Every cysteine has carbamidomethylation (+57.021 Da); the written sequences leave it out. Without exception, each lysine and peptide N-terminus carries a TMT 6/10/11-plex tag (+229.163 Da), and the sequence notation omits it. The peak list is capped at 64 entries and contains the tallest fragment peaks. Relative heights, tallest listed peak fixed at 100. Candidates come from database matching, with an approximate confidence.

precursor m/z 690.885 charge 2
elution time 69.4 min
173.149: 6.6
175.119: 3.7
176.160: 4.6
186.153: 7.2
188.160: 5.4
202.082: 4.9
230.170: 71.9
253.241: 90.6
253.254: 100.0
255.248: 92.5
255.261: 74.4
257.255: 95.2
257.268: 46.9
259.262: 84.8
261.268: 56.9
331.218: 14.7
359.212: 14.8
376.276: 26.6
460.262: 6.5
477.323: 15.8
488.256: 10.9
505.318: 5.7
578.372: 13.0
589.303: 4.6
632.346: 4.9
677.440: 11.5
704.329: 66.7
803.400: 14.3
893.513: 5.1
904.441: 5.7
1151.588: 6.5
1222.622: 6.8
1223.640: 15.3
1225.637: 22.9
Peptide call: EETDVTTK 99%
Modifications: only the fixed ones
Chemical formula: C53[13C]8H103N11[15N]2O22
Calculated monoisotopic mass: 1379.7550 Da
Cleavages seen: 7 of 7
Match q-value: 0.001
Organism: Mytilus galloprovincialis
Measured neutral mass: 1379.755 Da
Peak labels: intact tag (230.170), b4+ (704.329), y1+ (376.276), y2+ (477.323), b1+ (359.212), a1+ (331.218), b5+ (803.400), y3+ (578.372), y4+ (677.440), b2+ (488.256), a2+ (460.262), b6+ (904.441), y6+ (893.513), b3+ (589.303)

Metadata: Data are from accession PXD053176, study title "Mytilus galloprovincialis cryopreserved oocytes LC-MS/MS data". The sample was taken from Mytilus galloprovincialis. Sample details: material: oocytes; multiplexed conditions: seawater control, DMSO 1.5 M, ethylene glycol 1.5 M, each cryoprotectant with flash freezing or monitored slow freezing; fraction: 1. Enzyme: trypsin. Data acquired on LTQ Orbitrap Elite.